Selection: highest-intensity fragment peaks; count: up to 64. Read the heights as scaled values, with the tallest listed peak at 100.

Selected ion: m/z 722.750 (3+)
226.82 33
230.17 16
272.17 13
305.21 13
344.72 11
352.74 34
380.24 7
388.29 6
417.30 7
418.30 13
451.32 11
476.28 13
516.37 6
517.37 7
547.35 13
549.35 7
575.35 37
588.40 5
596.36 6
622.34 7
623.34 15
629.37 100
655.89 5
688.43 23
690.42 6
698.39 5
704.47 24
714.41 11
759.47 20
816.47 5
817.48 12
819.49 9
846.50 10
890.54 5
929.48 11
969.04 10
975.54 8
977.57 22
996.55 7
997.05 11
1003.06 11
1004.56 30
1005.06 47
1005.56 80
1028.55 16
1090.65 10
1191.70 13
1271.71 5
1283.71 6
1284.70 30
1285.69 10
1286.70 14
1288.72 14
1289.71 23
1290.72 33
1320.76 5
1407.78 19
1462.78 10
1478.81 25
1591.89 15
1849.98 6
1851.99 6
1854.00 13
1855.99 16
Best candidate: (+304.21)-GNVLASETLSADK(+304.21)PR
Assignment confidence: 99%
Chemical formula: C81[13C]14H162N22[15N]4O30
Theoretical neutral mass: 2165.2301 Da
Explained intensity: 35%
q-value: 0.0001
From protein: Uncharacterized protein (Bd2932, Q6MJ51)
Location: 695-709
Observed mass: 2165.228 Da
Order not fixed by the main ion series: G1-N2
Assigned peaks: b3 (575.35) | y3²⁺ (352.74) | y11 (1478.81) | y3 (704.47) | b4 (688.43) | y6 (977.57) | b5 (759.47) | y10 (1407.78) | y12 (1591.89) | y2 (272.17) | intact tag (305.21) | y8 (1191.70) | a3 (547.35) | b2 (476.28) | b14²⁺ isotope (997.05) | b12 (1462.78) | y7 (1090.65) | b6 (846.50) | y4 (819.49) | b7 (975.54) | b14²⁺ (996.55) | y8²⁺ (596.36) | y5 (890.54) | y9 (1320.76)

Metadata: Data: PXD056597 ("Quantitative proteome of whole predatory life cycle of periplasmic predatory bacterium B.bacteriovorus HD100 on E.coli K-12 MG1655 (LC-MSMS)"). Sample species: Bdellovibrio bacteriovorus HD100. Sample details: strain: HD100 and K-12 MG1655; material: cell pellet; genotype: wild type; medium: Ca/HEPES buffer. Digested with trypsin. Instrument: Orbitrap Fusion Lumos.